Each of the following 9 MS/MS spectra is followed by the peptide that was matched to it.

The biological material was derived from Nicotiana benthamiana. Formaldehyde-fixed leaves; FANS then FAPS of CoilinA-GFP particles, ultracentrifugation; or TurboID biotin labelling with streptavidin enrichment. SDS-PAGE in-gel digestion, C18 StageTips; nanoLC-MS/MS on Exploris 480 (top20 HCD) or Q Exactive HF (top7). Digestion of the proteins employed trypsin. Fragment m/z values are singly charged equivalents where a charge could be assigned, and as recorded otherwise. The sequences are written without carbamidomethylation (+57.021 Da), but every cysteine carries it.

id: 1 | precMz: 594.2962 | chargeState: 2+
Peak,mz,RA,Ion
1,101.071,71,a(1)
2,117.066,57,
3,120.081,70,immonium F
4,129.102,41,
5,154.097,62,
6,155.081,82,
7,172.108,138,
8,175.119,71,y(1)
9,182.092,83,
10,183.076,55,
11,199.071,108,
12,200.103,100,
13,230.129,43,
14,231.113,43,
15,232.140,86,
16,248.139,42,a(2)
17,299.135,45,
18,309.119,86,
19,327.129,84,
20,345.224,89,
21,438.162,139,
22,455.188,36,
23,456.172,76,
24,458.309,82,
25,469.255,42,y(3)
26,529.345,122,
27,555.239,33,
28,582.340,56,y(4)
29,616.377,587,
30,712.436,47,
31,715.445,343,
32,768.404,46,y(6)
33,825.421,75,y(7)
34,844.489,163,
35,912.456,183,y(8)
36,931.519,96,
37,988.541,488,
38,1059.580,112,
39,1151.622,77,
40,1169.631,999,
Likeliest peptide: QFSGGELFFR, probability 0.90
Bond coverage: 6 of 9
Order not shown by the fragments: Q1-F2, G5-E6

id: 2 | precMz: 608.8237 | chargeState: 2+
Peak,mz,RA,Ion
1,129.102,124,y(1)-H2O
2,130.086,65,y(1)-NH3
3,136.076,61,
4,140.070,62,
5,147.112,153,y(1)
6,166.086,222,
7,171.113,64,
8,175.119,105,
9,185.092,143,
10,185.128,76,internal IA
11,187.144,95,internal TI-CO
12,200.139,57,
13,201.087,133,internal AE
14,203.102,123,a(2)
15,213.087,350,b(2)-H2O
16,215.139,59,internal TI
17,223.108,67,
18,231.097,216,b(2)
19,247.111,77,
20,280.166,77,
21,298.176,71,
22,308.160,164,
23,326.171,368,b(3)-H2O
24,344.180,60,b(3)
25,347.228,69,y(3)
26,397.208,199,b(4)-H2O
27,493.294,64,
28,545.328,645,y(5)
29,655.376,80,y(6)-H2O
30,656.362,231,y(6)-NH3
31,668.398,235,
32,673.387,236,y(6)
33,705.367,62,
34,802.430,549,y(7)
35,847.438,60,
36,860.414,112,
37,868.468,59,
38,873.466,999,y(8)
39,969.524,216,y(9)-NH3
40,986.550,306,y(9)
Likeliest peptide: ETIAEQPTSLK, probability 0.99
Bond coverage: 7 of 10
Order not shown by the fragments: E1-T2, P7-T8, S9-L10

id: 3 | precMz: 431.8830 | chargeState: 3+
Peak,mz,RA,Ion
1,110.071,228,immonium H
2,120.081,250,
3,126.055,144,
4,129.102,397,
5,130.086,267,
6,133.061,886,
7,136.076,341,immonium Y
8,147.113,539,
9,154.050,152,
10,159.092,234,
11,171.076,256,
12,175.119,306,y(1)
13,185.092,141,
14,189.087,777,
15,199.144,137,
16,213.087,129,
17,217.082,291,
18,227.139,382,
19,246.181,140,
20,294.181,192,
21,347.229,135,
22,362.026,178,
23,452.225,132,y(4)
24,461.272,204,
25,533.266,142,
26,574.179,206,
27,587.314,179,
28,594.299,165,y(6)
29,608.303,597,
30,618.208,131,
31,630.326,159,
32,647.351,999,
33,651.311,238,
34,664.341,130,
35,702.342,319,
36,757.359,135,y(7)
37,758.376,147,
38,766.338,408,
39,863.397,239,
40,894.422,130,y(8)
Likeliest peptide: NTALHYAAGYGR, probability 0.90
Bond coverage: 5 of 11
Order not shown by the fragments: N1-L4, G9-G11

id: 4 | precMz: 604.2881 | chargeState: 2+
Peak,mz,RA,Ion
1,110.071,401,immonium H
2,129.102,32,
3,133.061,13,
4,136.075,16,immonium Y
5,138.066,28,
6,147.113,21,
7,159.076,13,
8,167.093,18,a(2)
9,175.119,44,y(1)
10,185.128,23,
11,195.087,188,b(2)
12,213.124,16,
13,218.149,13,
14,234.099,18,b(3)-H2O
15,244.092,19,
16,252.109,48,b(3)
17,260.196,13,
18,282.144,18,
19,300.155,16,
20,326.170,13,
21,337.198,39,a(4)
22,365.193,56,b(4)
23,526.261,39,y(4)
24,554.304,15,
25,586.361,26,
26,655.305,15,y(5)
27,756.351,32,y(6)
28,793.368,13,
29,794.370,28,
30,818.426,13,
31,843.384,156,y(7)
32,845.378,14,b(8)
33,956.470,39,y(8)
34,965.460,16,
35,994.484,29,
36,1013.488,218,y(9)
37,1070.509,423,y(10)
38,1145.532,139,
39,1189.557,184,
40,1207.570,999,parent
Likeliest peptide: HGGISTEYSTR, probability 0.99
Bond coverage: 9 of 10
Order not shown by the fragments: S9-T10

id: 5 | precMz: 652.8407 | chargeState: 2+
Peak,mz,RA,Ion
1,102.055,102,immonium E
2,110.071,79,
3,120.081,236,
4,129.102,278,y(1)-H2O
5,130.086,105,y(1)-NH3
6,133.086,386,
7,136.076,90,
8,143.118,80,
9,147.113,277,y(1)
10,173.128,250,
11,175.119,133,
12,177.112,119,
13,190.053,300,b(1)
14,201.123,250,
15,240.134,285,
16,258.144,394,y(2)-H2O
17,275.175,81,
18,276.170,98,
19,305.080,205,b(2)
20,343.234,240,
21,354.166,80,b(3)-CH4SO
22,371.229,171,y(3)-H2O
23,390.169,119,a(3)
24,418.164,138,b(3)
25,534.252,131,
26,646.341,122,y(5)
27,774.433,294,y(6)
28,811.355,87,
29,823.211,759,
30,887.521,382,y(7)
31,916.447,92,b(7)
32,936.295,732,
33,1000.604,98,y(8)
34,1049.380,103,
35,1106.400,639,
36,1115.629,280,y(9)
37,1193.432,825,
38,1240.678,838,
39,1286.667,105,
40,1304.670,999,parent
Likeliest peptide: [+42.0106]-M[+15.9949]DILKQELEK, probability 0.99
Bond coverage: 7 of 9
Order not shown by the fragments: Q6-E7, L8-E9

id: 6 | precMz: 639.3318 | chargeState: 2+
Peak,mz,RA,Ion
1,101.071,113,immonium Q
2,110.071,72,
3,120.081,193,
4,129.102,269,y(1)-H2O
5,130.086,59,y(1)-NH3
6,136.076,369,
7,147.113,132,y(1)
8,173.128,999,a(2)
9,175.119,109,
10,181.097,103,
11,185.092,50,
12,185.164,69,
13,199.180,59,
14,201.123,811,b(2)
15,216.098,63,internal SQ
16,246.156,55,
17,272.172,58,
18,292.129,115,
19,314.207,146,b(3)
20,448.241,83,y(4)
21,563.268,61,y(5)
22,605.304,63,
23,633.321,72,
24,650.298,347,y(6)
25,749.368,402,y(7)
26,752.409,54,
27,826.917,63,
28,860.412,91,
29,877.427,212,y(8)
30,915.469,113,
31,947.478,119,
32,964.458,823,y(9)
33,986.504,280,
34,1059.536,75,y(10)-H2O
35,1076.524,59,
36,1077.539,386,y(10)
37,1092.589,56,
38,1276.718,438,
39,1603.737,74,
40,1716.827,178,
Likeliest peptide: SLLSQVSDATEK, probability 0.99
Bond coverage: 8 of 11
Order not shown by the fragments: S1-L2, A9-E11

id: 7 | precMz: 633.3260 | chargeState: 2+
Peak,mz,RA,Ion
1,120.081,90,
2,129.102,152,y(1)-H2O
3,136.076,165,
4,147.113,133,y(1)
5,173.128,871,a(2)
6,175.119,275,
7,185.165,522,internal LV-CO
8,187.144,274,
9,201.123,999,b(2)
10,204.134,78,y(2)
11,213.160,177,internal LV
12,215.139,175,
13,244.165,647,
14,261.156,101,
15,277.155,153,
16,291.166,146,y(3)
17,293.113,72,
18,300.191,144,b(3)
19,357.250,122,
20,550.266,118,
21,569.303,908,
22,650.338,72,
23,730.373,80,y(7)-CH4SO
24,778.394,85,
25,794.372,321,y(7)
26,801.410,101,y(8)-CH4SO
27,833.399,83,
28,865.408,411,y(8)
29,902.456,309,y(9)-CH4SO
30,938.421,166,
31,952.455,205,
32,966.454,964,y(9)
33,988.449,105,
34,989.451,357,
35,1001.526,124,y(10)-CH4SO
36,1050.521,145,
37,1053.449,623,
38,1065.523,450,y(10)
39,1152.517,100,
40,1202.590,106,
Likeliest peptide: SLVTANM[+15.9949]ELSGK, probability 0.99
Bond coverage: 7 of 11
Order not shown by the fragments: S1-L2, N6-L9

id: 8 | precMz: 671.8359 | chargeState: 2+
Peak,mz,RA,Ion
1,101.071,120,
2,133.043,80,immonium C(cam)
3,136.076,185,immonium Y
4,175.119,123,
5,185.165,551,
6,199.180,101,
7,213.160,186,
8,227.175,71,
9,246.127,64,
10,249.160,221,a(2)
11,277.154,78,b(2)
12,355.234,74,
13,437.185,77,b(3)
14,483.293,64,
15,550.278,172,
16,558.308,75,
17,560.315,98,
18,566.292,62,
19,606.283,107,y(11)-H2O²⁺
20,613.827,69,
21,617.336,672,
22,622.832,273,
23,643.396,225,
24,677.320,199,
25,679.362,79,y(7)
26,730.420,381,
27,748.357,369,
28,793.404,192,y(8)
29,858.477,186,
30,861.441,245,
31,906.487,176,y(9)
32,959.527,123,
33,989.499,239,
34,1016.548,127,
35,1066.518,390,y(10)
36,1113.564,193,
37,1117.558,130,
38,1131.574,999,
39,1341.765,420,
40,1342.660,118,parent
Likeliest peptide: IYCLNSSTGSIK, probability 0.90
Bond coverage: 4 of 11
Order not shown by the fragments: I1-Y2, S6-K12

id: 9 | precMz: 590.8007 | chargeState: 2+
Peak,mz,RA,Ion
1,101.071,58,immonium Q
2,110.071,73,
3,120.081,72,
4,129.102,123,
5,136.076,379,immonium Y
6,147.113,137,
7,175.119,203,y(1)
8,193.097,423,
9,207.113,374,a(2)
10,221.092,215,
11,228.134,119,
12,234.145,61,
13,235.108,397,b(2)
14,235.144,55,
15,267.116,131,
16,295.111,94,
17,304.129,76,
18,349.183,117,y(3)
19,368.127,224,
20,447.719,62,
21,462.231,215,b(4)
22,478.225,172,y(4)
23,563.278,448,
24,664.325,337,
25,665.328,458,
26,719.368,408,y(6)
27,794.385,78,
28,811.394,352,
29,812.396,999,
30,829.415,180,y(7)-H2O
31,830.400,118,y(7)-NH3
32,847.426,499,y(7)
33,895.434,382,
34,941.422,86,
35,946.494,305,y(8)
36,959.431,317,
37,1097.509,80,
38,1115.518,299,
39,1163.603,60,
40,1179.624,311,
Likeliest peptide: AYVQQLESSR, probability 0.99
Bond coverage: 6 of 9
Order not shown by the fragments: A1-Y2, Q5-L6